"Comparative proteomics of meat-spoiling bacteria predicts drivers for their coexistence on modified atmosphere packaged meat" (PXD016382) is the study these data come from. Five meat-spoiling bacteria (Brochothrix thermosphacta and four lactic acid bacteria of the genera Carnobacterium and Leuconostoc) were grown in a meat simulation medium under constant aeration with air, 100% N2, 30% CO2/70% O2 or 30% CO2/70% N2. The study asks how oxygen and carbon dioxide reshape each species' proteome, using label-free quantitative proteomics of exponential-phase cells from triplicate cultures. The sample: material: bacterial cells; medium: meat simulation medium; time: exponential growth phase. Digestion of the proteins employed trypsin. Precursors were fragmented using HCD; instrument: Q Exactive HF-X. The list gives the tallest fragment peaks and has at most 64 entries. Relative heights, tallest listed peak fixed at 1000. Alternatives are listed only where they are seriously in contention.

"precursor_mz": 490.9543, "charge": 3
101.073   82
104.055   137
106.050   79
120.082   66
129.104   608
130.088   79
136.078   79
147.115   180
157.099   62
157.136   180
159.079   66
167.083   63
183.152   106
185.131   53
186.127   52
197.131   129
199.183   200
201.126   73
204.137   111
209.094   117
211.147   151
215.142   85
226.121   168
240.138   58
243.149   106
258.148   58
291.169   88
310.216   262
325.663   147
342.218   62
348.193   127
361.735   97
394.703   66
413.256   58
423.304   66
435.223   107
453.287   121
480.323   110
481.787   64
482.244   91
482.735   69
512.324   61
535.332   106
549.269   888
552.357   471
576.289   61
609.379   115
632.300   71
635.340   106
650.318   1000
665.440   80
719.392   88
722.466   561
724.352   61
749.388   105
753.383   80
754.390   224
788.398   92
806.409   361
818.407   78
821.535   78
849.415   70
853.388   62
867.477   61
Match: NKPIVIGVTGGSGSGK (prob. 99%)
Modifications: none
Chemical formula: C63H111N19O21
Theoretical neutral mass: 1469.8202 Da
Share of listed intensity explained: 71%
Bond coverage: 12 of 15
Measured neutral mass: 1469.841 Da
Explained peaks:
y1-H2O 129.104
y1-NH3 130.088
y1 147.115
internal GV 157.099
internal TG 159.079
internal PI-CO 183.152
y2-H2O 186.127
internal VT 201.126
y2 204.137
internal PI 211.147
b2-NH3 226.121
internal GVT-H2O 240.138
b2 243.149
internal GVT 258.148
y3 291.169
internal PIV 310.216
y8²⁺ 325.663
y4 348.193
b7²⁺ 361.735
y10-H2O²⁺ 394.703
internal PIVI 423.304
y5 435.223
b4 453.287
internal PIVIG 480.323
b5-NH3 535.332
y7 549.269
b5 552.357
y8 650.318
b6 665.440
b7 722.466
y9 749.388
y10-H2O 788.398
y10 806.409
b8 821.535